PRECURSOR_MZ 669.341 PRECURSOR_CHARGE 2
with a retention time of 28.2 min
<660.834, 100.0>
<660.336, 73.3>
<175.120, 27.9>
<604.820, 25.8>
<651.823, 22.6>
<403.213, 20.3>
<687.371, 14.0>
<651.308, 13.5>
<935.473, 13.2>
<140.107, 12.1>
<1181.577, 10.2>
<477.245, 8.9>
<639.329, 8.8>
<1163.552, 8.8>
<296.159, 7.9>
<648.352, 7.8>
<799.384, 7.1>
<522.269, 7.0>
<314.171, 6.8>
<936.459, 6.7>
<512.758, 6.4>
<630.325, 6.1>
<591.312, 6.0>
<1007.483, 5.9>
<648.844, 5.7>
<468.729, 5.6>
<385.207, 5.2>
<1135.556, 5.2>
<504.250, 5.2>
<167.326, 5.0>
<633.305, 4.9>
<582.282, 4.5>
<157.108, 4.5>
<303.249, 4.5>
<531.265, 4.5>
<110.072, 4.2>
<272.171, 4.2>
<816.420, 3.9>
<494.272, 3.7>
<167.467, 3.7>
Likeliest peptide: EK(prop)AHEGARPMR
Assignment confidence: fairly confident
Alternative assignments: none
Chemical formula: C55H92N20O17S
Calculated mass: 1336.6670 Da
Matched intensity: 79%
Bonds covered: 7 of 10
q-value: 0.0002
Precursor neutral mass: 1336.667 Da
Stretches of unproven order: G6-R8, P9-M10
Matched peaks:
ion	m/z
precursor-NH3++	660.834
precursor-H2O++	660.336
y(1)	175.120
y(10)++	604.820
y(3)	403.213
y(6)	687.371
b(5)	651.308
b(8)	935.473
y(8)++	477.245
b(10)	1163.552
b(2)-H2O	296.159
y(7)-NH3	799.384
b(4)	522.269
b(2)	314.171
y(8)-NH3	936.459
y(9)++	512.758
y(9)-NH3	1007.483
y(8)-NH3++	468.729
b(3)	385.207
b(4)-H2O	504.250
b(5)-H2O	633.305
b(10)++	582.282
y(1)-H2O	157.108
imm(H)	110.072
y(7)	816.420
a(4)	494.272

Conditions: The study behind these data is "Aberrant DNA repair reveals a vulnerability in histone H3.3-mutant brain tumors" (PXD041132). Species sampled: Homo sapiens. Sample details: strain: U2OS; material: cells (histone gel bands from total extract). Digest: trypsin. Instrument and fragmentation method: Q Exactive HF, HCD.